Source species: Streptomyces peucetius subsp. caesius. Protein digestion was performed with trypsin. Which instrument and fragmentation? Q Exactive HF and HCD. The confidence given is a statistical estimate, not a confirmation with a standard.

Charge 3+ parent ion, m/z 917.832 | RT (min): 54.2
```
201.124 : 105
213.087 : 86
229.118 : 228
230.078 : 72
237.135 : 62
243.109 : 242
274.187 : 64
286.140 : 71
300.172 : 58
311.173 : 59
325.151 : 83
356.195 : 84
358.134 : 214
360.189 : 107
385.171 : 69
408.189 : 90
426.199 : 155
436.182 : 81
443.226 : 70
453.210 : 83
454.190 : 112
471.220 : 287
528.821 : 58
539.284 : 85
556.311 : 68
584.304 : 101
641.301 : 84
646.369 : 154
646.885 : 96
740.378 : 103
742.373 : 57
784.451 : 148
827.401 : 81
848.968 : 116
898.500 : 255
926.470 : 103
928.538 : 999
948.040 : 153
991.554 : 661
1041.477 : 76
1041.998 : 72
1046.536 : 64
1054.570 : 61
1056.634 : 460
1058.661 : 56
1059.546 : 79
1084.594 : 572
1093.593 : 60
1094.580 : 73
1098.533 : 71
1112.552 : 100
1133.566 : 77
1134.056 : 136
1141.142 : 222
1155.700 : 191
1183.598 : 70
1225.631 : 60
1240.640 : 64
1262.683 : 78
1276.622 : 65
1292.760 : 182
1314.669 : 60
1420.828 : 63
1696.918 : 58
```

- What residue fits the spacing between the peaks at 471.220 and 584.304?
  Observed 113.084, residue mass 113.084, matched to leucine or isoleucine (L/I).

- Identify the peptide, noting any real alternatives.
  LDGGQLWSVVEFQHVKPGKGPAFVR
Match confidence: 0.99

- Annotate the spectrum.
  274.187 y2, 646.369 y6, 928.538 y9, 1056.634 y10, 528.821 y10²⁺, 1155.700 y11, 1292.760 y12, 646.885 y12²⁺, 1420.828 y13, 784.451 y14²⁺, 1696.918 y15, 848.968 y15²⁺, 898.500 y16²⁺, 948.040 y17²⁺, 991.554 y18²⁺, 1084.594 y19²⁺, 1141.142 y20²⁺, 229.118 b2, 286.140 b3, 471.220 b5, 584.304 b6, 325.151 b4-H2O, 453.210 b5-H2O, 454.190 b5-NH3, 201.124 a2, 443.226 a5, 556.311 a6, 230.078 int DGG, 237.135 int HV, 243.109 int GGQ, 300.172 int LW, 356.195 int GGQL, 358.134 int DGGQ